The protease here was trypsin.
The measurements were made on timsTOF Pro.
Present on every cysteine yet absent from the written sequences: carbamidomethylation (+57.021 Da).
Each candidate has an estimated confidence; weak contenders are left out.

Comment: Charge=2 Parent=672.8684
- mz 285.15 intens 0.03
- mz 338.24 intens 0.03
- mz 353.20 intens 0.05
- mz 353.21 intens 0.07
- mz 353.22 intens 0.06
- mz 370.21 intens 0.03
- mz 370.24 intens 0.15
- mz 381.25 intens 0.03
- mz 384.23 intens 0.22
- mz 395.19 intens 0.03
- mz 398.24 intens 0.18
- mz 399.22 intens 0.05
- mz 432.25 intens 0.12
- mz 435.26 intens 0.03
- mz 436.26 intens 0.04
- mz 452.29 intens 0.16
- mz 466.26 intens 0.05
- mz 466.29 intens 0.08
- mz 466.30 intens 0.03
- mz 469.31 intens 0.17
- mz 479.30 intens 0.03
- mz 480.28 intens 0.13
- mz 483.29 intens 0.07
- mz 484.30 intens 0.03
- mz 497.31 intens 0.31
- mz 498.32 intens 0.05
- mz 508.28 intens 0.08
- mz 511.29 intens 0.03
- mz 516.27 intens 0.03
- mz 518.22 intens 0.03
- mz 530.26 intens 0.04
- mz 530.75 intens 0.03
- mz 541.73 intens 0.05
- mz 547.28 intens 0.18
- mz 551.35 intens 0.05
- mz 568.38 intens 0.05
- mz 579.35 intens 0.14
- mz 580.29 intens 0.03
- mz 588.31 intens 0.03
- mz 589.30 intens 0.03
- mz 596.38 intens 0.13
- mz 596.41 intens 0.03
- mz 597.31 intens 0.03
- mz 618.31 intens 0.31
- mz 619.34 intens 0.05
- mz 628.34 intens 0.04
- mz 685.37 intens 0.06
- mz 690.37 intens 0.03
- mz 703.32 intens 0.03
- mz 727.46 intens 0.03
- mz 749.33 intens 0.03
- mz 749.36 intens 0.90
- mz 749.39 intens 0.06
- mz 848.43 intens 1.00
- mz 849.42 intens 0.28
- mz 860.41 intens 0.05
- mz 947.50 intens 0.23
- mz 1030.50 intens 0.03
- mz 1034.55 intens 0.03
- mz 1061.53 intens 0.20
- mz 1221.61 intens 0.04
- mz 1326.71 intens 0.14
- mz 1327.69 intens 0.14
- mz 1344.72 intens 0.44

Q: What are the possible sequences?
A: LGLNVVMADVTGR
Assignment confidence: 99%

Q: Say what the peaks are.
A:
GLN internal	285.15
GLNV internal	384.23
b(4)	398.24
y(4)	432.25
a(5)	469.31
b(5)-H2O	479.30
b(5)-NH3	480.28
b(5)	497.31
y(5)-NH3	530.26
y(5)	547.28
a(6)	568.38
b(6)-NH3	579.35
b(6)	596.38
y(6)	618.31
y(7)	749.36
y(8)	848.43
y(9)	947.50
y(10)	1061.53
precursor	1344.72

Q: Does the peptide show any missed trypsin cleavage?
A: No.